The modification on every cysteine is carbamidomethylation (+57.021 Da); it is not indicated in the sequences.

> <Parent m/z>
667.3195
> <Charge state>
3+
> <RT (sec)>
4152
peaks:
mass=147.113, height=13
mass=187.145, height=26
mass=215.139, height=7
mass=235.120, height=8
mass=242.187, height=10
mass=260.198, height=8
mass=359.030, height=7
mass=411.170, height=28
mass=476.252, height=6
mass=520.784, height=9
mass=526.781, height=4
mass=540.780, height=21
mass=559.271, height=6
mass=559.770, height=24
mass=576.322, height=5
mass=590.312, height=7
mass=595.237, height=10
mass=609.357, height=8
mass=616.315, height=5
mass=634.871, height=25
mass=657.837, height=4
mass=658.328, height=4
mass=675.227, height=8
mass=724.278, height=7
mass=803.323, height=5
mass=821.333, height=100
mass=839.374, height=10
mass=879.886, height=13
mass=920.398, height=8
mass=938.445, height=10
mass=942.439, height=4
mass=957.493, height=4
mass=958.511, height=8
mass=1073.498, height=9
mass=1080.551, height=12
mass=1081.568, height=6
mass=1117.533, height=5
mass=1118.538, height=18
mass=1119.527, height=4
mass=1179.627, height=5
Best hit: IKPHLM[+15.9949]SQEVPEDW[+31.9898]DK
Estimated confidence: 0.35
Observed mass: 1998.937 Da
Interpreted peaks: y1 147.113; y4 595.237; y5 724.278; y6 821.333; y6 2+ 411.170; y7 920.398; y14 2+ 879.886; b2 242.187; b9 1080.551; b9 2+ 540.780; b10 1179.627; b10 2+ 590.312; y6-H2O 803.323; internal-PH 235.120; internal-PEDW[+31.9898]D 675.227

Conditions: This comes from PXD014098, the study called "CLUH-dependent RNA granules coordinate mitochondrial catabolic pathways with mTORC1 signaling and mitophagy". Source organism: Mus musculus. Enzyme used for proteolysis: trypsin. These are HCD spectra acquired on Q Exactive.